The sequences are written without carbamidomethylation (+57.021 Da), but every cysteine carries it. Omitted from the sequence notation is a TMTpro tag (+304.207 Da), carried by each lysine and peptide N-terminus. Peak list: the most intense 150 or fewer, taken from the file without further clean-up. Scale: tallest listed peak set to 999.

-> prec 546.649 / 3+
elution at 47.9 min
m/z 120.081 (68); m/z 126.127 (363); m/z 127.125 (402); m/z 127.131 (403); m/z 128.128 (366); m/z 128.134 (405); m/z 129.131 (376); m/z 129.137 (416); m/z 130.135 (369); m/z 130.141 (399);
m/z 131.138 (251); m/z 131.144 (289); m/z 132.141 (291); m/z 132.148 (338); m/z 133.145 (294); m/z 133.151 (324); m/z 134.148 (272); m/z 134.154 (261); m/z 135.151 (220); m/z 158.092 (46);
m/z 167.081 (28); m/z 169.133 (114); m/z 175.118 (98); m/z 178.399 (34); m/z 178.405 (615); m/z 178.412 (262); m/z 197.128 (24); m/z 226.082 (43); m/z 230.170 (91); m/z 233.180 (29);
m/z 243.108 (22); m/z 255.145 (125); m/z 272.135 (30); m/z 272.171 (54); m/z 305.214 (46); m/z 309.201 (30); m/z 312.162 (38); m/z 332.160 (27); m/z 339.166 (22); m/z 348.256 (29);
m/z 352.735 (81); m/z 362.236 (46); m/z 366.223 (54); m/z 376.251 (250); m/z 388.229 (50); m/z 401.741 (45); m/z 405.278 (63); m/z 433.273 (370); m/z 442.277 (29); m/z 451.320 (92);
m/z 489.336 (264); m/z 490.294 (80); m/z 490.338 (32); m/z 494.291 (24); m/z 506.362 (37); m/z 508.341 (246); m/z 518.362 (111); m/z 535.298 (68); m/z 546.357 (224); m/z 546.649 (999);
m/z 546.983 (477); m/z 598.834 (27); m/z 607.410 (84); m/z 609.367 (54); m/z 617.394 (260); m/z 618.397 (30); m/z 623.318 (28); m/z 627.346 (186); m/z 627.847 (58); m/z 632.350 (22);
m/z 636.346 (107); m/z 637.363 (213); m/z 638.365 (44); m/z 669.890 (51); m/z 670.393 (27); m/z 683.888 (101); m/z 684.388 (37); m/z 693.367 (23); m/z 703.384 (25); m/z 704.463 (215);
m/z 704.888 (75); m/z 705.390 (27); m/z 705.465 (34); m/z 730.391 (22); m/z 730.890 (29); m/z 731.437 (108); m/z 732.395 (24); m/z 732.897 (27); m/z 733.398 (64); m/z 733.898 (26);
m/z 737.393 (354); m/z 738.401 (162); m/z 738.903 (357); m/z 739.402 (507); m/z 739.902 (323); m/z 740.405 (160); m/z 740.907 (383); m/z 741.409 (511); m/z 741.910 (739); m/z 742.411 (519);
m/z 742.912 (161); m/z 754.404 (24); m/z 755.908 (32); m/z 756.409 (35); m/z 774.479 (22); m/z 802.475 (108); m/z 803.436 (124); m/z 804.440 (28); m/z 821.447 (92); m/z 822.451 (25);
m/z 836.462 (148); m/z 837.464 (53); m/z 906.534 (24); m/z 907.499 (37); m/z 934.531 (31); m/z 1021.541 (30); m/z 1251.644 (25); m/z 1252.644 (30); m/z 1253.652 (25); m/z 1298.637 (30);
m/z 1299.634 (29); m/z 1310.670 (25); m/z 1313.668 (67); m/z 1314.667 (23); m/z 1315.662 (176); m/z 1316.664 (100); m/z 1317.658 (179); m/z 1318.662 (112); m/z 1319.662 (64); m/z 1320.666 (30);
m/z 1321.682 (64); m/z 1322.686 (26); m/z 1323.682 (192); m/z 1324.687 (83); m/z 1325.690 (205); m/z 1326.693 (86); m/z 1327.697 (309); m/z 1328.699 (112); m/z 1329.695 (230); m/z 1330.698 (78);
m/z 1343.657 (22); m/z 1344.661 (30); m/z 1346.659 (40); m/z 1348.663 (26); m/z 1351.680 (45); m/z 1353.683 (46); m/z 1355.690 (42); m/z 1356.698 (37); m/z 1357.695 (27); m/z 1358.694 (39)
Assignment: ALQNAVTTFVNR
Confidence: 0.99
Alternative assignments: none close
Modifications: only the fixed ones; Formula: C66[13C]7H121N19[15N]2O21; Share of listed intensity explained: 47%; Bonds covered: 10 of 11; Taxon: Homo sapiens; Observed mass: 1636.925 Da; Order not shown by the fragments: V10-N11
Marked peaks: 120.081 is immonium F, 126.127 is reporter, 127.125 is reporter, 127.131 is reporter, 128.128 is reporter, 128.134 is reporter, 129.131 is reporter, 129.137 is reporter, 130.135 is reporter, 130.141 is reporter, 131.138 is reporter, 131.144 is reporter, 132.141 is reporter, 132.148 is reporter, 133.145 is reporter, 133.151 is reporter, 134.148 is reporter, 134.154 is reporter, 135.151 is reporter, 158.092 is y1-NH3, 175.118 is y1, 272.135 is y2-NH3, 305.214 is tag ion, 348.256 is a1, 376.251 is b1, 388.229 is y3, 489.336 is b2, 490.338 is b2 isotope, 535.298 is y4, 546.649 is precursor^3+, 546.983 is precursor^3+ isotope, 617.394 is b3, 618.397 is b3 isotope, 636.346 is y5, 731.437 is b4, 737.393 is y6, 738.401 is y6 isotope, 774.479 is a5, 802.475 is b5, 836.462 is y7, 837.464 is y7 isotope, 907.499 is y8, 1021.541 is y9

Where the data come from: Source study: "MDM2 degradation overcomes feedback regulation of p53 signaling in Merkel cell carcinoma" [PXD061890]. Sample species: Homo sapiens. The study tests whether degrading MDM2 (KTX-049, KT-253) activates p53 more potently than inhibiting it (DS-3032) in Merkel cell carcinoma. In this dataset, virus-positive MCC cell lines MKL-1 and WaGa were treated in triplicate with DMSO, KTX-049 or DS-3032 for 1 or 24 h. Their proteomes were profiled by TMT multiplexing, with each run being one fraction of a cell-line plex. Digestion protease: trypsin. Fragmentation by HCD; spectra measured on Orbitrap Fusion Lumos.